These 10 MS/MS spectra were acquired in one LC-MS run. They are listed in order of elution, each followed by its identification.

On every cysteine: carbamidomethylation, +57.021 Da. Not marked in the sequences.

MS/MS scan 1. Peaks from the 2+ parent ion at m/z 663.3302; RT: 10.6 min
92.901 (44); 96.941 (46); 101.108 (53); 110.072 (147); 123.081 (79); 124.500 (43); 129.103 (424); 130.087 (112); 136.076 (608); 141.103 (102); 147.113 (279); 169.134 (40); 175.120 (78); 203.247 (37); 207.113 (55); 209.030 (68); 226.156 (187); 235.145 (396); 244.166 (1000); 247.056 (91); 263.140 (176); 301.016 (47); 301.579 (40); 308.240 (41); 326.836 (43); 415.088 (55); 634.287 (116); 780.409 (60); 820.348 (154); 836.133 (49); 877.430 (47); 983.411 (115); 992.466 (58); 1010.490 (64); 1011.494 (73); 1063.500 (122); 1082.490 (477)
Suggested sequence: VYADAYRQDPK
Probability correct: 0.90
Other possibilities: nothing close
Peak labels: immonium K = 101.108; y1-H2O = 129.103; y1-NH3 = 130.087; immonium Y = 136.076; y1 = 147.113; y2-H2O = 226.156; a2 = 235.145; y2 = 244.166; b2 = 263.140; b9 = 1082.490

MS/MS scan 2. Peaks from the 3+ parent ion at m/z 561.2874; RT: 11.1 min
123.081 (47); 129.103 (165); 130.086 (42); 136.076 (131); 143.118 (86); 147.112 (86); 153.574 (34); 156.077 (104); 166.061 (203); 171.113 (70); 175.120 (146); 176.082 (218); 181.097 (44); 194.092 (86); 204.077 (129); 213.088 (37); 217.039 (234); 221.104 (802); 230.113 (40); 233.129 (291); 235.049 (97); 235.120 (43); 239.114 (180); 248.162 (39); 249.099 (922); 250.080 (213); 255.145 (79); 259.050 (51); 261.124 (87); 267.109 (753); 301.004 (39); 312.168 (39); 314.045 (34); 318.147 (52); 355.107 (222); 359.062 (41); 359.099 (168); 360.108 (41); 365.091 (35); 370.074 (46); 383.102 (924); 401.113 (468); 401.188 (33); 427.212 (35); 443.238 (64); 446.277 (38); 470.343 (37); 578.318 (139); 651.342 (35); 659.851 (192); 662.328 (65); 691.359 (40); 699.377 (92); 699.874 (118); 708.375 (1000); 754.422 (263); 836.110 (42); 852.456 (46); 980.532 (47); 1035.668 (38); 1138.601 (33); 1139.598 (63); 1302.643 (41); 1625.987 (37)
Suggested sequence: EHPYGTSRPTIGGGPR
Probability correct: 0.90
Other possibilities: nothing close
Peak labels: immonium Y = 136.076; internal-IG-CO = 143.118; internal-IG = 171.113; y1 = 175.120; internal-PY-CO = 233.129; internal-HP = 235.120; a2 = 239.114; b2-H2O = 249.099; y2-NH3 = 255.145; internal-PY = 261.124; b2 = 267.109; y3-NH3 = 312.168; internal-PYG = 318.147; y5 = 443.238; y12(2+) = 578.318; y13-NH3(2+) = 651.342; y13(2+) = 659.851; internal-PYGTSR = 662.328; y14-H2O(2+) = 699.377; y14-H2O(2+)+i = 699.874; y14(2+) = 708.375; y8 = 754.422; y10-NH3 = 980.532; y12-NH3 = 1138.601

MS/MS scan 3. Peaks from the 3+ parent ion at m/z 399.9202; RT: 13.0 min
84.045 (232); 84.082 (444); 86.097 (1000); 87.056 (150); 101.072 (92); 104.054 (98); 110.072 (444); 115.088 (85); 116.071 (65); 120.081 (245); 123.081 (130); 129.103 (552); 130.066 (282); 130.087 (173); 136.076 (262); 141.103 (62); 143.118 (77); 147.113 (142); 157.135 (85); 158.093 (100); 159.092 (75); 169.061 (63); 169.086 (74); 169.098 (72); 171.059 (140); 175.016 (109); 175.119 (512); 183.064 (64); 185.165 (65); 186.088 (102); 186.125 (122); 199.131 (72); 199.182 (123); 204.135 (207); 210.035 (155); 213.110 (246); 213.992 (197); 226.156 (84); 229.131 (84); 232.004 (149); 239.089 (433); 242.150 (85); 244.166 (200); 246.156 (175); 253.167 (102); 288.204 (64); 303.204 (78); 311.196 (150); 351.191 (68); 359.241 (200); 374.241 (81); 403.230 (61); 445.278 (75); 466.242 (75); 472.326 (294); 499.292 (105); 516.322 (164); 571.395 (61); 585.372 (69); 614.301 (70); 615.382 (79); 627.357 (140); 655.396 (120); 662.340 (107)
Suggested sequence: LRTQQVLIAR
Probability correct: 0.99
Other possibilities: nothing close
Peak labels: immonium Q-NH3 = 84.045; immonium L/I = 86.097; immonium Q = 101.072; y1-NH3 = 158.093; y1 = 175.119; b3(2+) = 186.125; y2-NH3 = 229.131; y2 = 246.156; b2-NH3 = 253.167; y3 = 359.241; y4 = 472.326; b4 = 499.292; y5 = 571.395; b5 = 627.357

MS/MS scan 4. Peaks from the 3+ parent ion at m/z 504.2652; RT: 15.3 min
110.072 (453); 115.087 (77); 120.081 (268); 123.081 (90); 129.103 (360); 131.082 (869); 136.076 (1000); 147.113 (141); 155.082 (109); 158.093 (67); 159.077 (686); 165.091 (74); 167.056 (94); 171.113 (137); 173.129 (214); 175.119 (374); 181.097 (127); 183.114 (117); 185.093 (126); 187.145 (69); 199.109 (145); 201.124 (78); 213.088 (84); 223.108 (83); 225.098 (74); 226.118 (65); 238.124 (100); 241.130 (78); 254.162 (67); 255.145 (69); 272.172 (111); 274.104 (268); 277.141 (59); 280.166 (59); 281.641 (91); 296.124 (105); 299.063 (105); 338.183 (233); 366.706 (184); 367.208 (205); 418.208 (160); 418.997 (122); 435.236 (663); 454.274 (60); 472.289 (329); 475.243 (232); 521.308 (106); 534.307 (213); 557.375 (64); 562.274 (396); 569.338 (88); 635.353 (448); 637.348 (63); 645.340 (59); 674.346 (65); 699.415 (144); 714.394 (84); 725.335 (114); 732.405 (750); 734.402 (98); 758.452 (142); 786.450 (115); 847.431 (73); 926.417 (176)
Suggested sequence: TRLTIGGSYSHYR
Probability correct: 0.99
Other possibilities: nothing close
Peak labels: immonium H = 110.072; immonium Y = 136.076; y1-NH3 = 158.093; y1 = 175.119; y3(2+) = 238.124; b2-NH3 = 241.130; y4(2+) = 281.641; y2 = 338.183; b4-H2O = 454.274; b4 = 472.289; y3 = 475.243; y4 = 562.274; b7 = 699.415; y5 = 725.335; a8 = 758.452; b8 = 786.450; y8 = 926.417
Likely also present: SADPTVPRY [z=2] - b2 = 159.077; b3 = 274.104; y3 = 435.236; y4 = 534.307; y5 = 635.353; y6 = 732.405; y7 = 847.431

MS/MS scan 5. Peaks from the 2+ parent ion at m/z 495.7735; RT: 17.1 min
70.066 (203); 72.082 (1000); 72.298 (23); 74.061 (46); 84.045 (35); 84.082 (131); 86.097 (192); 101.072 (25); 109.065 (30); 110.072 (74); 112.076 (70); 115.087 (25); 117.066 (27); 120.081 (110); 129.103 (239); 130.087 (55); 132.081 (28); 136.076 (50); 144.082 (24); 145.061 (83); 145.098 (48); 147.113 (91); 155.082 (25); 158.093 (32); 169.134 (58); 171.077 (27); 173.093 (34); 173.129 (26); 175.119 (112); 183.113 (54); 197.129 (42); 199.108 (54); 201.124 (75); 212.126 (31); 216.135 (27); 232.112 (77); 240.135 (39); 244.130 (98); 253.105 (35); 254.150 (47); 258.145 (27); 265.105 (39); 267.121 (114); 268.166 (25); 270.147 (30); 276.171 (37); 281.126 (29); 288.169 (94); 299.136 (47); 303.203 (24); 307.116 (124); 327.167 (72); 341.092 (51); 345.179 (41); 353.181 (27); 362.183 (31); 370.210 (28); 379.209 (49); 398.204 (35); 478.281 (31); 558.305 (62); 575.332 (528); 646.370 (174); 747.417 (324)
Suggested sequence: SGVTAPVGFR
Probability correct: 0.99
Other possibilities: nothing close
Peak labels: immonium P = 70.066; immonium V = 72.082; immonium T = 74.061; a2 = 117.066; immonium F = 120.081; b2 = 145.061; internal-TA-CO = 145.098; internal-TA-H2O = 155.082; y1-NH3 = 158.093; internal-PV-CO = 169.134; internal-TA = 173.093; internal-VT-CO = 173.129; y1 = 175.119; internal-VT-H2O = 183.113; internal-PV = 197.129; internal-VT = 201.124; a3 = 216.135; internal-GVT-H2O = 240.135; b3 = 244.130; internal-PVG = 254.150; internal-GVT = 258.145; internal-APV = 268.166; internal-TAP = 270.147; y5(2+) = 288.169; b4-H2O = 327.167; b4 = 345.179; y3-NH3 = 362.183; y3 = 379.209; b5-H2O = 398.204; y4 = 478.281; y5-NH3 = 558.305; y5 = 575.332; y6 = 646.370; y7 = 747.417

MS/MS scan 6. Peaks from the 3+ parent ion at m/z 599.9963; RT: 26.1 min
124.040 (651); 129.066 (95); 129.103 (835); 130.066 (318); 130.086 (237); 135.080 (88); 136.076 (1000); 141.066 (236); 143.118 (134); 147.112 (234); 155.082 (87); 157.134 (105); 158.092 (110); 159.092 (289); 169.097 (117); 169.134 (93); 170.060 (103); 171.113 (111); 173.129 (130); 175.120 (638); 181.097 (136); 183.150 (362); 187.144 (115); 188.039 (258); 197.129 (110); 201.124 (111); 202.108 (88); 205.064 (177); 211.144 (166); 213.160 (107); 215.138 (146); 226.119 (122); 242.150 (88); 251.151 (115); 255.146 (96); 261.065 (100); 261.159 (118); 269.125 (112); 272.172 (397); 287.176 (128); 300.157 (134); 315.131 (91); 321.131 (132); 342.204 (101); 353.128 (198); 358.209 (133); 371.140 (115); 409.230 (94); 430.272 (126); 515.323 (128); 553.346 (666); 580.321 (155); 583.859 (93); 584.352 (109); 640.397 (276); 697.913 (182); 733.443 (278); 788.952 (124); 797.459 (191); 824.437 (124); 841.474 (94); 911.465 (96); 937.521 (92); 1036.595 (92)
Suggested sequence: GM(ox)QADLLVIEGNPLRR
Probability correct: 0.90
Other possibilities: nothing close
Peak labels: b2-CH4SO = 141.066; y1-NH3 = 158.092; y1 = 175.120; b2 = 205.064; b3-CH4SO = 269.125; y10(2+) = 583.859; y11(2+) = 640.397; y12(2+) = 697.913; y14-NH3(2+) = 788.952; y14(2+) = 797.459; y7-NH3 = 824.437; y7 = 841.474; y8-NH3 = 937.521; y9-NH3 = 1036.595

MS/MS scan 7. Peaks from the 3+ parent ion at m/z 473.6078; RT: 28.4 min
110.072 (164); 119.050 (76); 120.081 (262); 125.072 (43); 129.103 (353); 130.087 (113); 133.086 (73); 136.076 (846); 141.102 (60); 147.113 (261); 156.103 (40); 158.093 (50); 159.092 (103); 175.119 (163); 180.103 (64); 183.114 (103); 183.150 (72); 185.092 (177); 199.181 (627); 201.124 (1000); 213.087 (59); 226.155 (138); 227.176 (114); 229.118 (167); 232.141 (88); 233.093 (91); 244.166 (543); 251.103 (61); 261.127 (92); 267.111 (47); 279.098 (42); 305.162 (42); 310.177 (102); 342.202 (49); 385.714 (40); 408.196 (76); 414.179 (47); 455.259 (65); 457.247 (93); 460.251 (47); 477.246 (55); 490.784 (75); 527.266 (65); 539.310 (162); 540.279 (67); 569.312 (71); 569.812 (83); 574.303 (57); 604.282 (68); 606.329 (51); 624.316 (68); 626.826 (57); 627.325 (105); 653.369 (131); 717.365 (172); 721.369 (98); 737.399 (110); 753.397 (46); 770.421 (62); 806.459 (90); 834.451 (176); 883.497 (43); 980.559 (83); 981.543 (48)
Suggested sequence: LLDPPLHEFLPK
Probability correct: 0.99
Other possibilities: nothing close
Peak labels: immonium H = 110.072; immonium F = 120.081; y1-H2O = 129.103; y1-NH3 = 130.087; y1 = 147.113; a2 = 199.181; y2-H2O = 226.155; b2 = 227.176; y2 = 244.166; b3 = 342.202; y6(2+) = 385.714; internal-HEF = 414.179; internal-PLHE = 477.246; y8(2+) = 490.784; internal-LHEF = 527.266; y9(2+) = 539.310; internal-PPLHE = 574.303; internal-PLHEF = 624.316; y11(2+) = 653.369; internal-PPLHEF = 721.369; internal-PLHEFL = 737.399; y6-NH3 = 753.397; y6 = 770.421; y8 = 980.559

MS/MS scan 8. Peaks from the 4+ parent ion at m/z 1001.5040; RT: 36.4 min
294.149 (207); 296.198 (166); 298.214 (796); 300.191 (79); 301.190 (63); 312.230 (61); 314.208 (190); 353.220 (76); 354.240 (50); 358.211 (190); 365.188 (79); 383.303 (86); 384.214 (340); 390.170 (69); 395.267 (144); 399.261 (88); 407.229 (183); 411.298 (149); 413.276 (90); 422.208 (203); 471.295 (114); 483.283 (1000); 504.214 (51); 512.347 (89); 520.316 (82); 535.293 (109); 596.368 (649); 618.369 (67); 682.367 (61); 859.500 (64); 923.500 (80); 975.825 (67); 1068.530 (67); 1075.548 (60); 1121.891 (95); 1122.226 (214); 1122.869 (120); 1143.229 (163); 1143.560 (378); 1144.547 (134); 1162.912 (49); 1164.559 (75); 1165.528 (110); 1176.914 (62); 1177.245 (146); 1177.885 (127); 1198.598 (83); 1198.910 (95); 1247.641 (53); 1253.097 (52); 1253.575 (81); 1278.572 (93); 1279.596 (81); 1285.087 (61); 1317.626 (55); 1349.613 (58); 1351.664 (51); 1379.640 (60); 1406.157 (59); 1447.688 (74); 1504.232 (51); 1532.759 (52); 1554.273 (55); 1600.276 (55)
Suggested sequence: VVVITPEYNPTAYRADYWM(ox)PLRPESDGALFLGAM(ox)K
Probability correct: 0.85
Other possibilities: nothing close
Peak labels: y2 = 294.149; internal-VIT-H2O = 296.198; b3 = 298.214; y3-CH4SO = 301.190; internal-VVI = 312.230; internal-VIT = 314.208; y4-CH4SO = 358.211; y3 = 365.188; a4 = 383.303; internal-PEY = 390.170; b4 = 411.298; internal-VVIT = 413.276; y4 = 422.208; y5-CH4SO = 471.295; internal-PEYN = 504.214; b5 = 512.347; y5 = 535.293; y6 = 682.367; y9 = 923.500; b19(2+) = 1143.560; y30(3+) = 1164.559; y13 = 1351.664

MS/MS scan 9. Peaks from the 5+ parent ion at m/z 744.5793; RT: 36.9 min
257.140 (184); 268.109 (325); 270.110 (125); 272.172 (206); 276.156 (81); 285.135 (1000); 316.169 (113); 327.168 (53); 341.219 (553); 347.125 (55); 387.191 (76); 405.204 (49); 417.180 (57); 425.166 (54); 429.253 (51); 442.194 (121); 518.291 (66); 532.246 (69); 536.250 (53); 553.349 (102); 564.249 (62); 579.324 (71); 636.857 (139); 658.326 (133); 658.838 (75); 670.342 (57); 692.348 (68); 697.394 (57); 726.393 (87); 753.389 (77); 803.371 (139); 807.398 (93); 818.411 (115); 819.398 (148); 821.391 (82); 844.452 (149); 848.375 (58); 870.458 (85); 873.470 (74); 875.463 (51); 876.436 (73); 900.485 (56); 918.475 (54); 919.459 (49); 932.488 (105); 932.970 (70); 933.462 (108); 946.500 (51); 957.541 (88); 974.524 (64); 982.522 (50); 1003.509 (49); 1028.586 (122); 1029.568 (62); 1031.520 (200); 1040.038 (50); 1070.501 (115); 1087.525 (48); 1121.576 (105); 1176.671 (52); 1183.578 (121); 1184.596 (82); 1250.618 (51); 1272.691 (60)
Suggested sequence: FHPGDFFKEPLPQTDVLIM(ox)GHILHDWNLEEK
Probability correct: 0.90
Other possibilities: nothing close
Peak labels: a2 = 257.140; internal-PGD = 270.110; y2 = 276.156; b2 = 285.135; internal-PQT = 327.168; y3-H2O = 387.191; y3 = 405.204; internal-PGDF = 417.180; internal-PQTD = 442.194; y4 = 518.291; internal-PGDFF = 564.249; b11(2+) = 658.326; internal-PGDFFK = 692.348; y6 = 818.411; y13(2+) = 819.398; b7 = 848.375; y15-CH4SO(2+) = 900.485; b16-H2O(2+) = 919.459; y15(2+) = 932.488; y8 = 1070.501; b9-H2O = 1087.525; y9 = 1183.578; y21-NH3(2+) = 1250.618

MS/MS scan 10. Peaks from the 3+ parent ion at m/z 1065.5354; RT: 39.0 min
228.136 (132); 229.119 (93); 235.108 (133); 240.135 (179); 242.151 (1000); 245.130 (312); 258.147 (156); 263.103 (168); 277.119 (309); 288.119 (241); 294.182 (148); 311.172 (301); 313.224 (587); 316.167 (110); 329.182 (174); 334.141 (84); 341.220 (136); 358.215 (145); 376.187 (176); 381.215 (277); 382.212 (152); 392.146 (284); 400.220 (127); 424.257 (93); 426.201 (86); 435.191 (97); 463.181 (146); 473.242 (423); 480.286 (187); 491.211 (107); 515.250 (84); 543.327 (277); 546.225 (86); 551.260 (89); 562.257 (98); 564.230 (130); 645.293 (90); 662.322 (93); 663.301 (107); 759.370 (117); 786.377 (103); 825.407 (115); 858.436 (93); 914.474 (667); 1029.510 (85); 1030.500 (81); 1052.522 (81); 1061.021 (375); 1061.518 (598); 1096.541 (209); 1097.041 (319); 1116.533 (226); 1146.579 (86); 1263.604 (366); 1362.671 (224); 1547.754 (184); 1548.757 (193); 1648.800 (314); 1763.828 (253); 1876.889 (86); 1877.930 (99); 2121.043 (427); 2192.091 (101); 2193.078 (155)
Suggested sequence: IAGVTADFEVAPFLDTGQVFSDYRDVSFK
Probability correct: 0.99
Other possibilities: nothing close
Peak labels: internal-QV = 228.136; internal-EV = 229.119; internal-FS = 235.108; internal-GVT-H2O = 240.135; b3 = 242.151; internal-PF = 245.130; internal-GVT = 258.147; internal-DF = 263.103; internal-FE = 277.119; internal-TAD = 288.119; y2 = 294.182; a4 = 313.224; internal-APF = 316.167; internal-AGVT = 329.182; internal-ADF = 334.141; b4 = 341.220; internal-PFL = 358.215; internal-FEV = 376.187; y3 = 381.215; internal-DFE = 392.146; b5-H2O = 424.257; internal-TADF = 435.191; internal-ADFE = 463.181; internal-PFLD = 473.242; y4 = 480.286; y8(2+) = 515.250; y7 = 914.474; y8 = 1029.510; y18(2+) = 1061.021; y18(2+)+i = 1061.518; y19(2+) = 1096.541; y19(2+)+i = 1097.041; y9 = 1116.533; y10 = 1263.604; y11 = 1362.671; y13 = 1547.754; y13+i = 1548.757; y14 = 1648.800; y15 = 1763.828; y18 = 2121.043; y19 = 2192.091; y19+i = 2193.078

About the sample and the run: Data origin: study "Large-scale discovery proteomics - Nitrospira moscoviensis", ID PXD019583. Organism: Nitrospira moscoviensis. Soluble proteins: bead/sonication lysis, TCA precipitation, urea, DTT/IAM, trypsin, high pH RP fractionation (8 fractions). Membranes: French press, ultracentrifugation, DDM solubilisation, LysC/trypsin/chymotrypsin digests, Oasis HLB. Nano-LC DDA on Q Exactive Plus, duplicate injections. Sample details: strain: M-1; genome: NZ_CP011801.1; material: cells; medium: NOB mineral salts medium with nitrite; setting: membrane bioreactor, steady state; extract: membrane protein fraction (DDM solubilised). Digestion of the proteins employed trypsin.